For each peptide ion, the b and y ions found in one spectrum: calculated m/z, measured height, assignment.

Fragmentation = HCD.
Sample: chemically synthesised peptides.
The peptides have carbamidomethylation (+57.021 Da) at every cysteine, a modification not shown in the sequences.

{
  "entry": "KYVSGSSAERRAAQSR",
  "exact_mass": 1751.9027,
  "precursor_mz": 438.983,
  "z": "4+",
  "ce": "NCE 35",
  "ms2": [[175.119,2.81,"y1"],[262.151,0.71,"y2"],[282.167,5.33,"y7^3+"],[292.166,2.00,"b2"],[344.696,1.27,"y6^2+"],[348.860,0.33,"y9^3+"],[377.871,0.49,"y10^3+"],[390.210,0.64,"y3"],[391.234,0.92,"b3"],[406.881,0.67,"y11^3+"],[422.747,9.45,"y7^2+"],[425.889,5.26,"y12^3+"],[454.899,35.94,"y13^3+"],[455.241,24.69,"b13^3+"],[461.247,1.24,"y4"],[478.266,1.36,"b4"],[487.268,0.28,"y8^2+"],[487.922,90.53,"y14^3+"],[522.786,0.88,"y9^2+"],[526.938,0.39,"b15^3+"],[532.284,3.77,"y5"],[533.270,0.85,"b10^2+"],[535.287,0.54,"b5"],[542.276,100.00,"y15^3+"],[566.302,1.15,"y10^2+"],[609.819,1.42,"y11^2+"],[622.320,0.35,"b6"],[638.329,5.14,"y12^2+"],[681.845,28.91,"y13^2+"],[682.357,19.49,"b13^2+"],[688.385,0.50,"y6"],[731.379,3.99,"y14^2+"]]
}

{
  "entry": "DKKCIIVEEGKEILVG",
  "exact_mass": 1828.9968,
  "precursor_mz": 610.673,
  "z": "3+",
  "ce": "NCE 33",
  "ms2": [[175.108,100.00,"y2"],[244.129,18.73,"b2"],[288.192,3.84,"y3"],[323.173,9.70,"b5^2+"],[372.224,9.98,"b3"],[379.715,31.03,"b6^2+"],[429.249,18.91,"b7^2+"],[493.771,11.58,"b8^2+"],[530.318,3.66,"y5"],[532.255,15.05,"b4"],[558.292,12.85,"b9^2+"],[593.340,6.74,"y11^2+"],[645.339,38.33,"b5"],[650.850,21.84,"b11^2+"],[715.371,56.84,"b12^2+"],[758.423,60.25,"b6"],[771.913,94.24,"b13^2+"],[828.455,77.00,"b14^2+"],[844.477,9.80,"y8"],[857.491,21.14,"b7"],[973.520,8.39,"y9"],[986.534,10.83,"b8"],[1072.589,7.82,"y10"],[1115.577,4.14,"b9"],[1172.598,3.13,"b10"]]
}

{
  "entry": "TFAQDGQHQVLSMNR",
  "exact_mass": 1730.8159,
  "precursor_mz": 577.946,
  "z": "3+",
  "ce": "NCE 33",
  "ms2": [[175.119,28.25,"y1"],[249.123,57.62,"b2"],[289.162,7.66,"y2"],[320.160,8.27,"b3"],[420.202,9.84,"y3"],[492.756,31.30,"y8^2+"],[507.225,54.00,"b9^2+"],[507.234,54.00,"y4"],[585.296,28.98,"y10^2+"],[620.318,52.39,"y5"],[642.809,40.82,"y11^2+"],[706.839,8.00,"y12^2+"],[719.387,50.78,"y6"],[742.357,100.00,"y13^2+"],[815.891,9.29,"y14^2+"],[847.445,50.15,"y7"],[984.504,36.08,"y8"],[1169.584,2.85,"y10"],[1284.611,10.58,"y11"]]
}

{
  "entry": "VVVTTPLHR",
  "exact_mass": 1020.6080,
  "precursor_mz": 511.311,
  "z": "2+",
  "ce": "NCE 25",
  "ms2": [[175.119,7.95,"y1"],[199.144,76.95,"b2"],[261.661,2.00,"y4^2+"],[298.213,15.70,"b3"],[312.178,4.01,"y2"],[312.185,4.01,"y5^2+"],[362.709,5.09,"y6^2+"],[399.260,5.72,"b4"],[412.243,63.77,"y7^2+"],[425.262,0.85,"y3"],[461.777,15.58,"y8^2+"],[500.308,2.28,"b5"],[522.315,46.66,"y4"],[623.362,24.49,"y5"],[724.410,71.48,"y6"],[823.478,100.00,"y7"],[847.504,1.70,"b8"],[922.547,3.11,"y8"]]
}

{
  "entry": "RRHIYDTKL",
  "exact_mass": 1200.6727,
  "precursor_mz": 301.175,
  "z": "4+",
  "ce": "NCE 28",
  "ms2": [[132.102,5.18,"y1"],[150.761,4.69,"b3^3+"],[157.108,5.32,"b2^2+"],[225.638,100.00,"b3^2+"],[260.197,17.91,"y2"],[281.152,2.60,"b6^3+"],[282.180,38.09,"b4^2+"],[313.210,35.77,"b2"],[361.245,12.01,"y3"],[363.712,10.19,"b5^2+"],[421.225,44.36,"b6^2+"],[450.268,7.04,"b3"],[471.749,3.18,"b7^2+"],[476.271,10.58,"y4"],[563.352,1.44,"b4"],[639.335,3.13,"y5"]]
}

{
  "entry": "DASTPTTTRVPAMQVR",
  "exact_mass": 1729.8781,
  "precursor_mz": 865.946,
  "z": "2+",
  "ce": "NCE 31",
  "ms2": [[175.119,19.52,"y1"],[187.071,4.51,"b2"],[274.103,1.86,"b3"],[678.874,6.20,"y12^2+"],[701.376,12.81,"y6"],[772.914,2.50,"y14^2+"],[800.445,6.85,"y7"],[808.433,100.00,"y15^2+"],[931.448,2.19,"b9"],[1030.516,5.98,"b10"],[1556.774,2.01,"b15"]]
}